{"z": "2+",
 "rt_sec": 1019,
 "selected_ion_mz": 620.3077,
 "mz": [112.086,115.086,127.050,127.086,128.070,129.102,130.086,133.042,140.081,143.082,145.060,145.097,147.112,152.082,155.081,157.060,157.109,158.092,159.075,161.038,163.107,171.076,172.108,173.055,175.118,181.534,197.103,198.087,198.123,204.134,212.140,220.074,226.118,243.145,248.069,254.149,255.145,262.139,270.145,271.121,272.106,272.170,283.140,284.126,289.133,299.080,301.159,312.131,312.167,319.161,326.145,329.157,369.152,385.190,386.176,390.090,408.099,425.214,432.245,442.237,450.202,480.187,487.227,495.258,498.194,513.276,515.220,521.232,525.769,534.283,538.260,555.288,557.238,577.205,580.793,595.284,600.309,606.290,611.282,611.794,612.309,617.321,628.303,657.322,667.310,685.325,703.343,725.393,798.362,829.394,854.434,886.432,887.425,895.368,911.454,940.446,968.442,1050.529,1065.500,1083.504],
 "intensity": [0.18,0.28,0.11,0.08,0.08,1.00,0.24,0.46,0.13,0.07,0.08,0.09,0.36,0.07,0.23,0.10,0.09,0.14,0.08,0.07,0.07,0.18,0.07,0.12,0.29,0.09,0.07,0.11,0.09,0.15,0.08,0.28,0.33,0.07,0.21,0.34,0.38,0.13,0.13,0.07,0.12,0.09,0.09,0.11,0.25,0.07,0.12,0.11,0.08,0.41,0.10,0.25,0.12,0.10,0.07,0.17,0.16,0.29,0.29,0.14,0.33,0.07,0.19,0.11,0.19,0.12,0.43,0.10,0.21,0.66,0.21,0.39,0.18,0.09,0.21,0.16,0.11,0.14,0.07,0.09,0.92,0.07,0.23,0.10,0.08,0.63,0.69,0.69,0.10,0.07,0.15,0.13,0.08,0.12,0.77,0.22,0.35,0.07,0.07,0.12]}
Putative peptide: GDRGEIGP[Oxidation]P[Oxidation]GPR
Probability: 75%
Peak labels: y6 = 612.309 | y9 = 911.454 | y7 = 725.393 | y10++ = 534.283 | b7 = 685.325 | b5 = 515.220 | y5 = 555.288 | y2-NH3 = 255.145 | b10 = 968.442 | y4-NH3 = 425.214 | y1 = 175.118 | b3 = 329.157 | internal-GP = 155.081 | b6 = 628.303 | a10 = 940.446 | y10-NH3++ = 525.769 | y5-NH3 = 538.260 | b5-NH3 = 498.194 | a5 = 487.227 | immonium R-NH3 = 112.086 | internal-GP[Oxidation] = 171.076 | y6-NH3 = 595.284 | y8 = 854.434 | y4 = 442.237 | y1-NH3 = 158.092 | b4-NH3 = 369.152 | b2 = 173.055 | a3 = 301.159 | b3-NH3 = 312.131 | a6 = 600.309 | y1-H2O = 157.109 | y2 = 272.170 | prec-NH3++ = 611.794 | y3-NH3 = 312.167 | b7-H2O = 667.310 | internal-GP-CO = 127.086 | a2 = 145.060 | internal-GP[Oxidation]-CO = 143.082 | b11 = 1065.500 | y10-NH3 = 1050.529 | b4 = 386.176 | b6-NH3 = 611.282

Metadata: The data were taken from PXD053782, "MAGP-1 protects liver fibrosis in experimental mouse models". Species: Mus musculus. The study asks how loss of the microfibril protein MFAP-2 affects the extracellular matrix in fibrotic mouse liver. Livers from Mfap2 knockout mice and wild-type littermates, both given carbon tetrachloride (CCl4) for 8 weeks, were decellularized, and the insoluble matrisome of the scaffolds was compared by label-free proteomics. The sample: material: liver extracellular matrix scaffold; genotype: wild type (Mfap2+/+ littermate); treatment: carbon tetrachloride (CCl4) injection; time: 8 weeks of CCl4; extract: decellularized insoluble matrix, in-solution digest. The protease here was trypsin. The instrument in this experiment was LTQ Orbitrap Elite; ions were fragmented by HCD.